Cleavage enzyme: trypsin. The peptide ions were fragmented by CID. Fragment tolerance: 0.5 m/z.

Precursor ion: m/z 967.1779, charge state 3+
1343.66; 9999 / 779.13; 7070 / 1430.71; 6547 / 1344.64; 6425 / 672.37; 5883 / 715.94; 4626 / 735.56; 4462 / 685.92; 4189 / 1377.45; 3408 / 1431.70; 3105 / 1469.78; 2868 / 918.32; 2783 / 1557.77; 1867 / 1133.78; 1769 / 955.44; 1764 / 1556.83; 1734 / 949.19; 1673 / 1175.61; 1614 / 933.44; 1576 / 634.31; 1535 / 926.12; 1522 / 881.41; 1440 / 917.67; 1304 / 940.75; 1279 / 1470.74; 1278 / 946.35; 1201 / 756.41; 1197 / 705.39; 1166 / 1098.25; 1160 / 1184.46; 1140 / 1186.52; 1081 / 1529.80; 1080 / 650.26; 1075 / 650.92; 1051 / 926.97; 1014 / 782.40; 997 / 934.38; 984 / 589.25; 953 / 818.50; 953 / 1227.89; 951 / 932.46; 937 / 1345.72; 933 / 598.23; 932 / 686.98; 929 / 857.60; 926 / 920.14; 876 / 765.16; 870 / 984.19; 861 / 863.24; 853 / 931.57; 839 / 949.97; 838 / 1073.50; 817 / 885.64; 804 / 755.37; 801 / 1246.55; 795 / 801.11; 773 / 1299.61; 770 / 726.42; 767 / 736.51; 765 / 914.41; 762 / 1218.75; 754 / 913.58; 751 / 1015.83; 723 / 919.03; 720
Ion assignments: 634.31: y6 | 705.39: y7 | 818.50: y8 | 933.44: y9 | 1175.61: y11 | 1246.55: y12 | 1343.66: y13 | 672.37: y13²⁺ | 1430.71: y14 | 715.94: y14²⁺ | 1529.80: y15 | 801.11: y16²⁺ | 857.60: y17²⁺ | 914.41: y18²⁺ | 589.25: b5 | 1073.50: b9 | 1186.52: b10 | 1299.61: b11 | 650.26: b11²⁺ | 685.92: b12²⁺ | 1469.78: b13 | 735.56: b13²⁺ | 1556.83: b14 | 779.13: b14²⁺ | 863.24: b16²⁺ | 920.14: b17²⁺ | 984.19: b18²⁺ | 1098.25: b20²⁺ | 1133.78: b21²⁺ | 1227.89: b23²⁺ | 1377.45: b26²⁺ | 782.40: b7-H2O | 726.42: b13-H2O²⁺ | 1218.75: b23-H2O²⁺ | 932.46: a8 | 934.38: y9 13C | 1344.64: y13 13C | 1431.70: y14 13C | 1470.74: b13 13C | 1557.77: b14 13C
Possible identities:
1. AFIEKPNC(cam)IILAVSPANQDLATSDAIK (99%)
Modifications: carbamidomethylation on C8
Molecular formula: C128H211N33O41S
Theoretical neutral mass: 2898.5161 Da
Intensity explained: 77%
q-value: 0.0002
Residues whose order the peaks leave open: A1-K5, P6-I9, T22-S23, D24-I26